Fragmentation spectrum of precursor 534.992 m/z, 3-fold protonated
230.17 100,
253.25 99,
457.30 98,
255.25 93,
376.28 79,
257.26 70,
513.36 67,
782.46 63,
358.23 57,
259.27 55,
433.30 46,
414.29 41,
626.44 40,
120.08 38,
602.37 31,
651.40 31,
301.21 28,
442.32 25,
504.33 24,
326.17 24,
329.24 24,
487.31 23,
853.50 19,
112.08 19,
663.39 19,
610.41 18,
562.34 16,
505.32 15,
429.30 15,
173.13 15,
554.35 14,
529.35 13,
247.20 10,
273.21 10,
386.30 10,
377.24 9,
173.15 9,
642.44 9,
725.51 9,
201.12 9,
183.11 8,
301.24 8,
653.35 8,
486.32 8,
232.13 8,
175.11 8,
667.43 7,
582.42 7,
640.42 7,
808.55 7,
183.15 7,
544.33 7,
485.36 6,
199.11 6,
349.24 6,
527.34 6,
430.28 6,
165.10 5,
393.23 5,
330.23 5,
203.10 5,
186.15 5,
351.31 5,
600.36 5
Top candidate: (+229.16)-QVPIDAVFQK(+229.16) 99%
Modifications: a TMT 6/10/11-plex tag on the N-terminus and a TMT 6/10/11-plex tag on K10
Chemical formula: C69[13C]8H125N15[15N]2O19
Calculated mass: 1601.9547 Da
Share of listed intensity explained: 39%
Backbone bonds with an ion: 9 of 9
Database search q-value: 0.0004
From protein: 60S ribosomal protein L3 (KIW84_065169, A0A9D4WFY5)
Precursor neutral mass: 1601.954 Da
Order not fixed by the main ion series: none
Marked peaks:
376.28	y1
504.33	y2
651.40	y3
358.23	b1
457.30	b2
554.35	b3
667.43	b4
782.46	b5
853.50	b6
486.32	y2-H2O
487.31	y2-NH3
330.23	a1
429.30	a2
326.17	int(PID)
120.08	imm F
230.17	cleaved tag

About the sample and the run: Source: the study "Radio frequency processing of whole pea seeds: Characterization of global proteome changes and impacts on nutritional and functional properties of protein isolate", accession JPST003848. In terms of species, the sample is from Lathyrus oleraceus subsp. oleraceus. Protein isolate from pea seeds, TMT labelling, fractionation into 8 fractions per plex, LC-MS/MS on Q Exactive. Sample conditions: material: seed protein isolate. The proteins were cleaved with trypsin. The instrument used was Q Exactive.